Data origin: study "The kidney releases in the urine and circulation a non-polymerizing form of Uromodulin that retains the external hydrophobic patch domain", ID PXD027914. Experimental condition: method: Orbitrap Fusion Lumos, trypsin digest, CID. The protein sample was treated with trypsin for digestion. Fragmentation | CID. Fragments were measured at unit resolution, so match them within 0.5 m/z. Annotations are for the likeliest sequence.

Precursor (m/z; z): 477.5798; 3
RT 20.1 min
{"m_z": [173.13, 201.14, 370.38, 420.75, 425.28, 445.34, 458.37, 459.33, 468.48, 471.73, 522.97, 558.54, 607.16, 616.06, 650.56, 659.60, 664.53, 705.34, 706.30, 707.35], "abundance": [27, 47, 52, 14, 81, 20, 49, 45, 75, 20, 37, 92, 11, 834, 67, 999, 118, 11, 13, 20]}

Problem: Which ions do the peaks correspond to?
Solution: 445.34 (y4), 458.37 (y8^2+), 522.97 (y9^2+), 558.54 (y10^2+), 616.06 (y11^2+), 659.60 (y12^2+), 201.14 (b2), 650.56 (y12-H2O^2+), 173.13 (a2)

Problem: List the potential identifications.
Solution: ISDAEQRGENALK (confidence 0.99)

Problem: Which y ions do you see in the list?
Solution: y4, y8, y9, y10, y11 and y12.

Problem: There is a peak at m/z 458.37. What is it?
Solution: m/z 458.37, ion y8^2+, the last 8 residues (QRGENALK), charge 2+.

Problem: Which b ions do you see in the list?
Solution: b2.